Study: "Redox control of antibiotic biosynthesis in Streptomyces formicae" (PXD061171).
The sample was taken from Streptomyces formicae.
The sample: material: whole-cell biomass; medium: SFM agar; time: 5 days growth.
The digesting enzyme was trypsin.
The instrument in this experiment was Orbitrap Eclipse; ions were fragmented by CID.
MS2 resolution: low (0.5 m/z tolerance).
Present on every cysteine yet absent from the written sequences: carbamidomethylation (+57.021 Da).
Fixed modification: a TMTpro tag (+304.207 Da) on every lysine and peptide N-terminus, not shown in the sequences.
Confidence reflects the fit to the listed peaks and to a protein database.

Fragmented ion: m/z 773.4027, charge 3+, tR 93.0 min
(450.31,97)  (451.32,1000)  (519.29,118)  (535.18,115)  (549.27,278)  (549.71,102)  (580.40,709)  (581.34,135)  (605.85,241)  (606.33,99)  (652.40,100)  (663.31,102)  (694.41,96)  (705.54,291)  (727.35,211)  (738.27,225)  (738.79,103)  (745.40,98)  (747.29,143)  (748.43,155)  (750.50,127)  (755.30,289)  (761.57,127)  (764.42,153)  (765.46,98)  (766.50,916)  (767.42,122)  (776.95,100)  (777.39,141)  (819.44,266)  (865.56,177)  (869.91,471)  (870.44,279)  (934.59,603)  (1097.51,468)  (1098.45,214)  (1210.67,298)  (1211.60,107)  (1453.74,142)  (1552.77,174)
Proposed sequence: DVWNDYIDQVWEK [confident, 99%]
Mods: only the fixed ones | Calculated monoisotopic mass: 2317.1876 Da | Explained intensity: 77% | Bonds covered: 10 of 12 | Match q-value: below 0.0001 | Source protein: GH64 domain-containing protein (KY5_7068c, A0A291QKP8) | Residues whose order the peaks leave open: D1-V2, D5-Y6
Matched peaks:
(450.31,97) [unknown]  (451.32,1000) [y1+]  (519.29,118) [b2+]  (535.18,115) [unknown]  (549.27,278) [b6++]  (549.71,102) [unknown]  (580.40,709) [y2+]  (581.34,135) [y2+ isotope]  (605.85,241) [b7++]  (606.33,99) [unknown]  (652.40,100) [unknown]  (663.31,102) [b8++]  (694.41,96) [unknown]  (705.54,291) [b3+]  (727.35,211) [b9++]  (738.27,225) [unknown]  (738.79,103) [unknown]  (745.40,98) [unknown]  (747.29,143) [unknown]  (748.43,155) [y3-H2O+]  (750.50,127) [y9++]  (755.30,289) [unknown]  (761.57,127) [unknown]  (764.42,153) [unknown]  (765.46,98) [unknown]  (766.50,916) [y3+]  (767.42,122) [y3+ isotope]  (776.95,100) [b10++]  (777.39,141) [unknown]  (819.44,266) [b4+]  (865.56,177) [y4+]  (869.91,471) [b11++]  (870.44,279) [unknown]  (934.59,603) [b12++ or b5+]  (1097.51,468) [b6+]  (1098.45,214) [b6+ isotope]  (1210.67,298) [b7+]  (1211.60,107) [b7+ isotope]  (1453.74,142) [b9+]  (1552.77,174) [b10+]